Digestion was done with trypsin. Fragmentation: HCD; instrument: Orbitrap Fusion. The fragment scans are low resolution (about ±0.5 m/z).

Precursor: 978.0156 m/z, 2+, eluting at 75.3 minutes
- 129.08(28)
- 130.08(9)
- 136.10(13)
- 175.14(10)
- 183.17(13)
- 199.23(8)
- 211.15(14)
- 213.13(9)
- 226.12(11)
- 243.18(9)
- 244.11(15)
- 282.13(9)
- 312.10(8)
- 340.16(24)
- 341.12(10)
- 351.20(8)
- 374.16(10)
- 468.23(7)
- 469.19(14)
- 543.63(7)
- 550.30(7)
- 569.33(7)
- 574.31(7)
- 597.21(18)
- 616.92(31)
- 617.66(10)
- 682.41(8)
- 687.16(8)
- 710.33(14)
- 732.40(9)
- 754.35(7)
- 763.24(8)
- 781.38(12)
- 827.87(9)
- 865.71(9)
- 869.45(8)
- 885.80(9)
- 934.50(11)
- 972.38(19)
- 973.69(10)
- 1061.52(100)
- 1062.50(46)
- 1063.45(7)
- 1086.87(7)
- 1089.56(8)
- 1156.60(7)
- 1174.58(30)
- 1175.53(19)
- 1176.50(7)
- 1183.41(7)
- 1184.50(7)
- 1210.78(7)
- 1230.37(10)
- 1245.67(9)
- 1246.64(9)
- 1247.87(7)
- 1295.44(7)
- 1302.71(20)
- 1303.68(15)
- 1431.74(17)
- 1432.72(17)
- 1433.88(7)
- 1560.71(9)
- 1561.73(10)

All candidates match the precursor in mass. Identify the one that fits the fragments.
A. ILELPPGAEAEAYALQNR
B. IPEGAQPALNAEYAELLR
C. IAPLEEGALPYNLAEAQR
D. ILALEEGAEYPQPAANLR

The answer is C.

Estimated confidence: 99%
Peak labels: 136.10 = Y immonium, 175.14 = y1+, 282.13 = b3+, 374.16 = y3+, 574.31 = y5+, 682.41 = a7+, 710.33 = b7+, 763.24 = b8-H2O+, 781.38 = b8+, 1061.52 = y9+, 1062.50 = y9+ 13C, 1156.60 = y10-H2O+, 1174.58 = y10+, 1175.53 = y10+ 13C, 1245.67 = y11+, 1246.64 = y11+ 13C, 1302.71 = y12+, 1303.68 = y12+ 13C, 1431.74 = y13+, 1432.72 = y13+ 13C, 1560.71 = y14+, 1561.73 = y14+ 13C